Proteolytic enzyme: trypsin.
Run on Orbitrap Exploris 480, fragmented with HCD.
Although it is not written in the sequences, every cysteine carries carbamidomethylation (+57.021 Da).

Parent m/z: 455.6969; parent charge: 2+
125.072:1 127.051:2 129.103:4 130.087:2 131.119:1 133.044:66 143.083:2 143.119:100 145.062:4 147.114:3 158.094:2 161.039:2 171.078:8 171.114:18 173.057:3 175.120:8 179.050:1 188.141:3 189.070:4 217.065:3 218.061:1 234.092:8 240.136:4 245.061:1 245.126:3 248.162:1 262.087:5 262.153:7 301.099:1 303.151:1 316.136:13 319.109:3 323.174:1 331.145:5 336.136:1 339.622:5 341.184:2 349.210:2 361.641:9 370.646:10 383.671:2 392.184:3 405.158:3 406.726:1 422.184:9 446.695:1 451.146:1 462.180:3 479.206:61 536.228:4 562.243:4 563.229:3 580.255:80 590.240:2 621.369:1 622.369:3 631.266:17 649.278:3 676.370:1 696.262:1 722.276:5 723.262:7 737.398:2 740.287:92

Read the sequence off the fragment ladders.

Charge 2+ and m/z 455.6969 put the neutral mass of the precursor at 909.379 Da.

The y series is read from the C-terminus and starts from water plus a proton (19.018):
y1 175.120: +156.102 = R
y2 262.153: +87.033 = S
y3 422.184: +160.031 = C(+57.02)
y4 479.206: +57.022 = G
y5 580.255: +101.049 = T
y6 740.287: +160.032 = C(+57.02)
Remaining mass between the last y ion and MH+: 170.10 = a gap that may be A + V, or G + L/I (this step gives no order)

b ions in order from the N-terminus, measured from a proton (1.007):
b2 171.114: +170.107 = a gap that may be A + V, or G + L/I (this step gives no order)
b3 331.145: +160.031 = C(+57.02)

That gives [gap 170.107]CTGCSR; these steps do not settle the rest.

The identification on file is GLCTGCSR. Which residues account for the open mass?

The gap of 170.107 is GL, calculated 170.106.
Total: 909.380 Da calculated, 909.379 Da from the precursor.

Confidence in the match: 99%
Annotated peaks: 133.044 imm C(cam); 143.119 a2; 158.094 y1-NH3; 171.114 b2; 175.120 y1; 218.061 internal GC; 234.092 internal CT-CO; 245.126 y2-NH3; 262.087 internal CT; 262.153 y2; 301.099 internal CTG-H2O; 303.151 a3; 319.109 internal CTG; 331.145 b3; 361.641 y6-H2O 2+; 370.646 y6 2+; 405.158 y3-NH3; 422.184 y3; 446.695 prec-H2O 2+; 462.180 y4-NH3; 479.206 y4; 562.243 y5-H2O; 563.229 y5-NH3; 580.255 y5; 722.276 y6-H2O; 723.262 y6-NH3; 740.287 y6